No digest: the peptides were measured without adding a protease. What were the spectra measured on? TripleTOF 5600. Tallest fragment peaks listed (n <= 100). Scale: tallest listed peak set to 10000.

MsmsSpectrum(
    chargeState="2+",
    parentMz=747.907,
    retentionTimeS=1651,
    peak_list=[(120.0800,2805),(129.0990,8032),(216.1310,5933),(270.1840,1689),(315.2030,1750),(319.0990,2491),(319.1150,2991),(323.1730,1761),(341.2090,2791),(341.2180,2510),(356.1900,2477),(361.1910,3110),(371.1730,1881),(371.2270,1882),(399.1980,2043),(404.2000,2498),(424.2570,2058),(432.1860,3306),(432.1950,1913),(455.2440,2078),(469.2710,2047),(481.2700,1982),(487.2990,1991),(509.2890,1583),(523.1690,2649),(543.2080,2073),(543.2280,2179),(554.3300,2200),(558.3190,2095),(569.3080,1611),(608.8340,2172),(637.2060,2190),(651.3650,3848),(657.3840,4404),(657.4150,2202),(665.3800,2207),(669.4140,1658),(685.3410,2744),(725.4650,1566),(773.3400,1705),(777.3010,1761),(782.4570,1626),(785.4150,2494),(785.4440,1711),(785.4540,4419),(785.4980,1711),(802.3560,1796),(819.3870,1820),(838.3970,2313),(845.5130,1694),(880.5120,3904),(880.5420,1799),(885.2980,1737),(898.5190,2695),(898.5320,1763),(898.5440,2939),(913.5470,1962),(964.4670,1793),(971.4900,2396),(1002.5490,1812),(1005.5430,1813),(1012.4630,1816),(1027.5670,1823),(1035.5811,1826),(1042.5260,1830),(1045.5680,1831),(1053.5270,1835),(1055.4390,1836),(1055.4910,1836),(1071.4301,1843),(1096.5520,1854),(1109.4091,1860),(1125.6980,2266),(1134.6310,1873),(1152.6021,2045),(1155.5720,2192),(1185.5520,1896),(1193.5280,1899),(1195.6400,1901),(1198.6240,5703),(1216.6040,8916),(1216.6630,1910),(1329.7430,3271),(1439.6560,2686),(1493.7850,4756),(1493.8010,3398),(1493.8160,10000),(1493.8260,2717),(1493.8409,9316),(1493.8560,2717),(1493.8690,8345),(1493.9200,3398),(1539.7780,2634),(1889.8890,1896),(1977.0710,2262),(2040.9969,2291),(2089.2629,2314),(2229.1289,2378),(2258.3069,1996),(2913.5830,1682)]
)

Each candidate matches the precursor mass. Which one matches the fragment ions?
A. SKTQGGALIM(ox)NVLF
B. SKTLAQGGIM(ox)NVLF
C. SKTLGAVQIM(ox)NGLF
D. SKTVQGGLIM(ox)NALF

C, sequence SKTLGAVQIM(ox)NGLF. b and y ions that find a matching peak: 5 for A, 5 for B, 12 for C and 5 for D.

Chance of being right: 99%
Interpreted peaks:
imm F 120.0800
b2 216.1310
b5-18 469.2710
b5 487.2990
b6 558.3190
b12(2+) 608.8340
b7 657.3840
b13(2+) 665.3800
b8 785.4540
y7 838.3970
b9-18 880.5120
b9 898.5320
b10-18 1027.5670
b10 1045.5680
b12-18 1198.6240
b12 1216.6630
b13 1329.7430